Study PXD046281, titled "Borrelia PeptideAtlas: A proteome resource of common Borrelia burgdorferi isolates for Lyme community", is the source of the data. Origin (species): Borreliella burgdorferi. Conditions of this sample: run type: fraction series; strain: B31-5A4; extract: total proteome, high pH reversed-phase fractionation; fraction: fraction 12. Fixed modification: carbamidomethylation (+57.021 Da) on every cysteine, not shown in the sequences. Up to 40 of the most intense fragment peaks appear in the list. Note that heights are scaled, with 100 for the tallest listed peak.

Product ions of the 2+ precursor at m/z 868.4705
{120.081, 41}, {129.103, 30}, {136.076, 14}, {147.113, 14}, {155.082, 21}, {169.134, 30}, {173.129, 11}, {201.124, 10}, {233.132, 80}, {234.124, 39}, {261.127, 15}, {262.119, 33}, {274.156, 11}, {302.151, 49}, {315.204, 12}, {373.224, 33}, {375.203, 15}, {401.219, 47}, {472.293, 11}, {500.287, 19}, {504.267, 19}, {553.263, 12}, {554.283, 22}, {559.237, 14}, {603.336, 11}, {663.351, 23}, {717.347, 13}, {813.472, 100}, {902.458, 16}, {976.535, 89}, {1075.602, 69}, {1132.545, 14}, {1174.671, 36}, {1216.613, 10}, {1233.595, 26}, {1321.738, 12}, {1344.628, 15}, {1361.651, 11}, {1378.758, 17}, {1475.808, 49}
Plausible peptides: {"M[Oxidation]LPGFVVYPLVEDIK": 0.99}
Modified residues: oxidation on M1 | Calculated mass: 1734.9266 Da | Observed mass: 1734.926 Da
Annotation: y7+ = 813.472, y8+ = 976.535, a2+ = 233.132, y9+ = 1075.602, y13+ = 1475.808, PGF internal = 302.151, PGFV internal = 401.219, imm F = 120.081, y10+ = 1174.671, y1-H2O+ = 129.103, PGFVVY internal = 663.351, PLVED internal = 554.283, PG internal = 155.082, y4+ = 504.267, PGFVV internal = 500.287, y12+ = 1378.758, b2+ = 261.127, imm Y = 136.076, y1+ = 147.113, y11+ = 1321.738, y5+ = 603.336